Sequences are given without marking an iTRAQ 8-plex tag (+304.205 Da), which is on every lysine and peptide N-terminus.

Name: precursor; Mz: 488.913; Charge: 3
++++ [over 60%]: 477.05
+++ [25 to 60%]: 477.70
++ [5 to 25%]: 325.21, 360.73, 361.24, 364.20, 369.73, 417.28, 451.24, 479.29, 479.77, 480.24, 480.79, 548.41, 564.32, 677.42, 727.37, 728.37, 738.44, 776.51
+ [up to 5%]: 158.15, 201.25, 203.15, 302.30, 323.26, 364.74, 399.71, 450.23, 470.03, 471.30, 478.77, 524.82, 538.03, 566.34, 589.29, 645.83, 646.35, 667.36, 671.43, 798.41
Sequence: SSSTAYM(ox)ELR (almost certain)
Calculated mass: 1463.7233 Da
Intensity explained: 37%
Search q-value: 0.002
Interpreted peaks: 158.15: y_1-NH3 | 360.73: b_5-H2O^2 | 364.20: y_5^2 or a_1 | 369.73: b_5^2 | 399.71: y_6^2 | 417.28: y_3 | 450.23: y_7^2 | 479.29: b_2 | 524.82: b_7^2 | 548.41: b_3-H2O | 564.32: y_4 | 566.34: b_3 | 589.29: b_8^2 | 645.83: b_9^2 | 667.36: b_4 | 727.37: y_5 | 728.37: y_5 M+1 | 738.44: b_5 | 798.41: y_6

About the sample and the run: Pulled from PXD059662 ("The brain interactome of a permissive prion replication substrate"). Sample organism: Mus musculus. Sample details: material: brain; treatment: in vivo formaldehyde crosslinking (transcardiac perfusion); extract: anti-PrP immunoprecipitation eluate (HuM-D18 Fab), tryptic peptides. Proteins were proteolysed with trypsin. Recorded with CID fragmentation (instrument: Orbitrap Fusion). Fragments were measured at unit resolution, so match them within 0.5 m/z.